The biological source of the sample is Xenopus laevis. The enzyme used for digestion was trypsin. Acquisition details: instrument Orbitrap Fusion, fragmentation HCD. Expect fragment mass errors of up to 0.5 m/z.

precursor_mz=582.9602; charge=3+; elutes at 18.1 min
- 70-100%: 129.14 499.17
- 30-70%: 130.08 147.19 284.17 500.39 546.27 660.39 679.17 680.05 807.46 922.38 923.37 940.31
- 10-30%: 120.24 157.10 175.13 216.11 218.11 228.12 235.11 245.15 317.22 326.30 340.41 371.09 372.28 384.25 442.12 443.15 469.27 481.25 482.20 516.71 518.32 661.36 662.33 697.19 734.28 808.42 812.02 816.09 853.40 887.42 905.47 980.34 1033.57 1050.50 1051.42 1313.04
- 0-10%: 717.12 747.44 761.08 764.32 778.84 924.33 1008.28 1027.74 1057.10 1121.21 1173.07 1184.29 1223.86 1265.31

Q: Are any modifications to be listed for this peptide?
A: Negative.

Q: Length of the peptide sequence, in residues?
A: Its length is 16 residues.

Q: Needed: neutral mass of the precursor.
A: The calculation (m/z − 1.00728) × 3 returns 1745.859 Da.

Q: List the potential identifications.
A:
1. KSPADPTQDFNTQVAK | 99%

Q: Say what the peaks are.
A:
ion	m/z
y1	147.19
y2	218.11
y3	317.22
y5	546.27
y6	660.39
y7	807.46
y8	922.38
y9	1050.50
b2	216.11
b3^2	157.10
b4	384.25
b5	499.17
b7	697.19
b9	940.31
y1-18	129.14
b5-18	481.25
imm(F)	120.24
y6 iso1	661.36
y7 iso1	808.42
y8 iso1	923.37
y9 iso1	1051.42